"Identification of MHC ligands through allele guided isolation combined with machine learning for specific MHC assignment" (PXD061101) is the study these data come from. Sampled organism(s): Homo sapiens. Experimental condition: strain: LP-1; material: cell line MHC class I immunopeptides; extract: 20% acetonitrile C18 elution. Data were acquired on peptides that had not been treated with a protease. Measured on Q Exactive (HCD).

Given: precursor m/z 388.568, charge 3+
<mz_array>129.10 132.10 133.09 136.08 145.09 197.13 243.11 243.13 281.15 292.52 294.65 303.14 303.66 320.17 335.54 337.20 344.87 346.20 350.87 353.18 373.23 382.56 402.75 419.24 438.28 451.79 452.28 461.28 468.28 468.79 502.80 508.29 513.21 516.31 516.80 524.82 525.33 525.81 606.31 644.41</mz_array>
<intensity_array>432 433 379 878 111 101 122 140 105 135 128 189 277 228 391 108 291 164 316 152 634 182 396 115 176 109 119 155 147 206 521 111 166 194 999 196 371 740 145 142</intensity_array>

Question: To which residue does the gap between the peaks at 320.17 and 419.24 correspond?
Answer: The observed gap, 99.07, agrees with the residue mass of valine (V), 99.07.

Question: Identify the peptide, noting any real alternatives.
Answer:
- YRVTKRVEL	0.99

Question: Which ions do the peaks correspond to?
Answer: y1 at 132.10, y4 at 516.31, y5 at 644.41, y6++ at 373.23, b2 at 320.17, b3 at 419.24, b6++ at 402.75, b7++ at 452.28, b8++ at 516.80, y2-H2O at 243.13, b2-NH3 at 303.14, b8-NH3++ at 508.29, prec-H2O+++ at 382.56, imm Y at 136.08

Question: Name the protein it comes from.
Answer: Synergin gamma (SYNRG, Q9UMZ2), residues 1178 to 1186.